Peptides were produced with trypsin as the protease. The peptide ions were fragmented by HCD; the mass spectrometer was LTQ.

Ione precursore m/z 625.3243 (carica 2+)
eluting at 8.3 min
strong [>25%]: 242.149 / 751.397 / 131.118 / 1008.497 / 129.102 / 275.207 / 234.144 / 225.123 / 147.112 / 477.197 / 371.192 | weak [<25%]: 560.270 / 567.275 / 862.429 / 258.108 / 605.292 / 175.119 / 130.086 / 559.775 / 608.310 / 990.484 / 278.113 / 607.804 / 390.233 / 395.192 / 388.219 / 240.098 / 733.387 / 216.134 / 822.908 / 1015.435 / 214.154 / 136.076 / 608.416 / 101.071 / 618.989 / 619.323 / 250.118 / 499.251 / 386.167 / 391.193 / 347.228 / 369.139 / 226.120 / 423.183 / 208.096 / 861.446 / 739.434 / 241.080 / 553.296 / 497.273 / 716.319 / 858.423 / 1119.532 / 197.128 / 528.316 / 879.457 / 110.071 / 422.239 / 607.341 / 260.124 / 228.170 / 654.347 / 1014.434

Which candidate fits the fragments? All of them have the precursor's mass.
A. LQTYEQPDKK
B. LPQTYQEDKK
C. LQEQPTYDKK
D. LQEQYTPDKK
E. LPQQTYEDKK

It's C: LQEQPTYDKK. b and y ions that find a matching peak: 5 for A, 3 for B, 11 for C, 9 for D and 3 for E.

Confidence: confident, 99%
Peak annotations:
y1 147.112
y2 275.207
y3 390.233
y4 553.296
y5 654.347
y6 751.397
y7 879.457
y8 1008.497
b2 242.149
b3 371.192
b4 499.251
y1-H2O 129.102
y1-NH3 130.086
y6-H2O 733.387
y7-H2O 861.446
y7-NH3 862.429
y8-H2O 990.484
y9-NH3 1119.532
y9-H2O++ 559.775
y9-NH3++ 560.270
b2-NH3 225.123
a2 214.154
QP internal 226.120
QE-H2O internal 240.098
QE internal 258.108
QEQ internal 386.167
PTYD internal 477.197
PTYDK internal 605.292
Imm-Q 101.071
Imm-Y 136.076